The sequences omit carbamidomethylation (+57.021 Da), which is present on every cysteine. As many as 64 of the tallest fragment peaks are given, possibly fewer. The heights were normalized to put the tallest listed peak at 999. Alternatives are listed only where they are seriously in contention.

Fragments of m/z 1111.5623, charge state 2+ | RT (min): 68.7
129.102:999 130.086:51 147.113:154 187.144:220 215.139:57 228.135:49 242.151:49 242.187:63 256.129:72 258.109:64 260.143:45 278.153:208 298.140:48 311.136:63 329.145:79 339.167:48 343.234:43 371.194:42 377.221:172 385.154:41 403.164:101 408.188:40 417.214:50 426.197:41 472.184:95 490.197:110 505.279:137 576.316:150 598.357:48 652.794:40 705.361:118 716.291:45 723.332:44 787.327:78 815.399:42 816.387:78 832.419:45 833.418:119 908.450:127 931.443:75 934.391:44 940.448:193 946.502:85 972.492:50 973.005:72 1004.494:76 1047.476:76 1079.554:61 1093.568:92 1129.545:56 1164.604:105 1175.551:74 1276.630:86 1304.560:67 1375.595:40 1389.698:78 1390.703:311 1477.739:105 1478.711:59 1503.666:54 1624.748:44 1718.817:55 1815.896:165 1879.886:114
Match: TLKPGTM[+15.9949]SPEAFLQEAQVMK
Confidence in the match: 0.99
Monoisotopic mass: 2221.1123 Da | Precursor error: -1.0 ppm | Matched intensity: 82% | Taxon: Homo sapiens | Measured neutral mass: 2221.110 Da | Order not shown by the fragments: T1-L2, P4-T6, P9-E10
Fragment annotation:
- 147.113: y1
- 278.153: y2
- 377.221: y3
- 505.279: y4
- 576.316: y5
- 705.361: y6
- 833.418: y7
- 946.502: y8
- 1093.568: y9
- 1164.604: y10
- 1390.703: y12
- 1477.739: y13
- 1624.748: y14
- 1879.886: y17
- 940.448: y17 2+
- 1004.494: y18 2+
- 215.139: b2
- 343.234: b3
- 598.357: b6
- 832.419: b8
- 1129.545: b11
- 1276.630: b12
- 1389.698: b13
- 129.102: y1-H2O
- 130.086: y1-NH3
- 260.143: y2-H2O
- 816.387: y7-NH3
- 1815.896: y17-CH4SO
- 908.450: y17-CH4SO 2+
- 931.443: y17-H2O 2+
- 972.492: y18-CH4SO 2+
- 815.399: b8-NH3
- 187.144: a2
- 228.135: int(QV)
- 242.151: int(LQ)
- 242.187: int(LK)
- 256.129: int(PGT)
- 258.109: int(QE)
- 298.140: int(PEA)
- 311.136: int(QEA-H2O)
- 329.145: int(QEA)
- 371.194: int(LQE)
- 403.164: int(PGTM[+15.9949])
- 490.197: int(PGTM[+15.9949]S)

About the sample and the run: organism=Homo sapiens. Recorded for this sample: clinical group: histologically normal; time: adult; material: testis; extract: basic reversed-phase peptide fractionation; method: basic reversed-phase fractionation, LTQ Orbitrap Elite; fraction: 20. The digest was prepared with trypsin. Fragmentation used: HCD.